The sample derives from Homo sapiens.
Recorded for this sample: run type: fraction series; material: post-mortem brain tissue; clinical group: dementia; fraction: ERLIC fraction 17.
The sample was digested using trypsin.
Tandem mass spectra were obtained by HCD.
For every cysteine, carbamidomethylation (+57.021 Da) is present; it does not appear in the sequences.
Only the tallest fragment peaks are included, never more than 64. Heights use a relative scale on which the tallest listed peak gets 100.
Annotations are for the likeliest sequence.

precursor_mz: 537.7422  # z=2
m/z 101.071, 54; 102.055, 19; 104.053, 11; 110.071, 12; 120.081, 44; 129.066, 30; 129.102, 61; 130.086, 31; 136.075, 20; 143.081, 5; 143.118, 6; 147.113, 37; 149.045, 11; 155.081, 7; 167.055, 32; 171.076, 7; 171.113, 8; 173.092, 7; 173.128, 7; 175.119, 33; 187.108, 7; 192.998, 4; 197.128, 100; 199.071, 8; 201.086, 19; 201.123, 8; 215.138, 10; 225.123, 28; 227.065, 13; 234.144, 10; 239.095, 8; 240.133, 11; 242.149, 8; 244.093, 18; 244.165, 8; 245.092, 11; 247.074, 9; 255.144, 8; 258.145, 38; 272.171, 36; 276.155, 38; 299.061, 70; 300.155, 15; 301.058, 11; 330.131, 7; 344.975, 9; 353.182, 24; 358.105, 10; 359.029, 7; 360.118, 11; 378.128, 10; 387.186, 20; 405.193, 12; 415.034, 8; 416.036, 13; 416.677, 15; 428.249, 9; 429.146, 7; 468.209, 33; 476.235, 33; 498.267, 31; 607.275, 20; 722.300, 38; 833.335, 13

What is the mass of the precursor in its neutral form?
1073.470 Da, which is the difference m/z − 1.00728 multiplied by 2.

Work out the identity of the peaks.
101.07,Q immonium
102.06,E immonium
104.05,M immonium
129.10,y1-18
130.09,y1-17
147.11,y1
197.13,a2
225.12,b2
258.15,y2-18
276.16,y2
330.13,int(AEE)
353.18,b3
387.19,y3-18
405.19,y3
416.68,y7-18^2
468.21,b4
476.24,y4
607.28,y5
722.30,y6
833.34,y7-17

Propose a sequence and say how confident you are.
[Gln->pyro-Glu]-QIQDMAEEK
Probability: 0.99

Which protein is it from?
ELKS/Rab6-interacting/CAST family member 1 (ERC1, Q8IUD2), residues 544 to 552.